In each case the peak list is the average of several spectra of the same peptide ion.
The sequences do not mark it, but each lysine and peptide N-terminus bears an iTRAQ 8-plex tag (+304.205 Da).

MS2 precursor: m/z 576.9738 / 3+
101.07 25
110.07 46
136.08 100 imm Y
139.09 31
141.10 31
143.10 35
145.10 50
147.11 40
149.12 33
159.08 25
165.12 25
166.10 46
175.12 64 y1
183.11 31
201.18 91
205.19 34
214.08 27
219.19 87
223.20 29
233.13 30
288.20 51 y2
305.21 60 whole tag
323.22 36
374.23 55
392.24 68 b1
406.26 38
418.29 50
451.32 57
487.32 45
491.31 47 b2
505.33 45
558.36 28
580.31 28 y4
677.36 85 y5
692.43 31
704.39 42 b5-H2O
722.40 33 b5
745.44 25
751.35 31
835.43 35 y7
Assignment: SVSGSATGTPYELR (confidence 0.99)
Mods: only the fixed ones; Molecular formula: C67[13C]7H121N20[15N]O26; Calculated mass: 1727.8997 Da; Backbone bonds with an ion: 8 of 13; Protein: Aldehyde reductase Ahr (ahr, P27250); Protein positions: 281-294; Order not fixed by the main ion series: S3-S5, A6-T7, G8-T9, Y11-E12

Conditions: This sample is of Escherichia coli origin. The experiment used HCD for fragmentation.